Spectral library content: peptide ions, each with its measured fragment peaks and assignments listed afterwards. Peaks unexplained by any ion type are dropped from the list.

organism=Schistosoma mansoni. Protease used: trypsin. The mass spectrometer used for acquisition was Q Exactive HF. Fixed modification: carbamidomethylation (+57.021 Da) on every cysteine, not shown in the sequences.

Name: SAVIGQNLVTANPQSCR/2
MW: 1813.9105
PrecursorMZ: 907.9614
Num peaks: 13
159.075 7 b2
175.119 10 y1
243.108 5 int. QN
258.144 11 b3
413.213 7 int. IGQN
647.292 49 y5
761.335 13 y6
832.373 13 y7
933.417 100 y8
1032.487 63 y9
1145.571 13 y10
1259.603 26 y11
1444.700 44 y13
Reliability: 99%

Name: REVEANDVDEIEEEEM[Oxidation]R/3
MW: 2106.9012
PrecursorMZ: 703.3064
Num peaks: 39
158.092 1 y1-NH3
175.119 9 y1
187.107 2 int. DV-CO
215.103 2 int. DV
215.138 2 int. EI-CO
217.081 5 int. DE-CO
229.118 1 int. EV
230.077 2 int. ND
231.096 1 int. EE-CO
241.082 5 int. EE-H2O
243.133 5 int. EI
245.076 12 int. DE
258.155 8 a2
259.092 2 int. EE
301.114 1 int. AND
322.153 5 y2
385.218 3 b3
387.198 6 y3-CH4SO
451.197 7 y3
514.262 20 b4
516.241 11 y4-CH4SO
580.238 8 y4
585.299 9 b5
645.284 16 y5-CH4SO
699.340 11 b6
709.281 18 y5
774.325 39 y6-CH4SO
797.345 3 b7-NH3
814.367 100 b7
820.312 8 y6-H2O
838.323 44 y6
887.406 16 y7-CH4SO
913.437 17 b8
951.406 8 y7
1028.461 44 b9
1129.514 6 a10
1131.478 23 y9-CH4SO
1157.505 56 b10
1195.470 6 y9
Reliability: 99%

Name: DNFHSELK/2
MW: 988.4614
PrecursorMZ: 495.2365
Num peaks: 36
110.072 51 immonium H
120.081 32 immonium F
129.102 100 y1-H2O
130.086 61 y1-NH3
147.112 73 y1
202.082 12 a2
212.066 11 b2-H2O
213.050 10 b2-NH3
217.082 9 int. SE
225.098 12 int. HS
230.077 54 b2
242.186 11 y2-H2O
260.197 68 y2
285.134 12 int. FH
336.129 4 int. HSE-H2O
354.139 15 int. HSE
371.229 9 y3-H2O
389.238 9 y3
467.225 12 int. HSEL
476.270 61 y4
486.210 14 a4
497.177 8 b4-NH3
501.208 5 int. FHSE
514.204 23 b4
583.226 13 b5-H2O
595.320 15 y5-H2O
601.236 15 b5
613.330 82 y5
702.286 4 a6
712.266 32 b6-H2O
713.257 18 b6-NH3
730.276 43 b6
760.397 49 y6
825.351 4 b7-H2O
826.341 4 b7-NH3
989.465 6 precursor
Reliability: 99%

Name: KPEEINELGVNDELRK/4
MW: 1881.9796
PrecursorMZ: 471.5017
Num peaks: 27
130.084 10 y1-NH3
147.112 19 y1
157.097 10 int. GV
216.097 5 int. NE-CO
226.082 7 int. NE-H2O
226.154 12 b2
227.102 8 int. PE
230.077 7 int. ND
244.092 6 int. NE
337.187 9 b3-H2O
356.145 17 int. PEE
416.297 17 y3
466.228 8 b4-H2O
469.230 7 int. PEEI
484.239 28 b4
545.339 26 y4
597.322 26 b5
660.365 34 y5
694.343 7 b6-NH3
711.367 25 b6
757.381 27 y6-NH3
774.409 100 y6
823.381 12 b7-NH3
840.406 25 b7
873.481 6 y7
930.497 56 y8
1043.584 7 y9
Reliability: 99%

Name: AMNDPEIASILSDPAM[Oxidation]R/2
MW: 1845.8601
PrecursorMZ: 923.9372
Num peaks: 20
340.186 22 int. PEI
342.127 5 int. DPE
426.245 63 y4-CH4SO
432.154 13 b4
456.172 8 int. NDPE
490.243 100 y4
605.271 6 y5
692.300 9 y6
741.390 15 y7-CH4SO
771.335 15 b7
805.388 40 y7
842.365 9 b8
854.468 15 y8-CH4SO
918.470 12 y8
941.505 17 y9-CH4SO
1005.502 52 y9
1012.545 61 y10-CH4SO
1076.539 43 y10
1351.724 66 y13-CH4SO
1415.723 28 y13
Reliability: 99%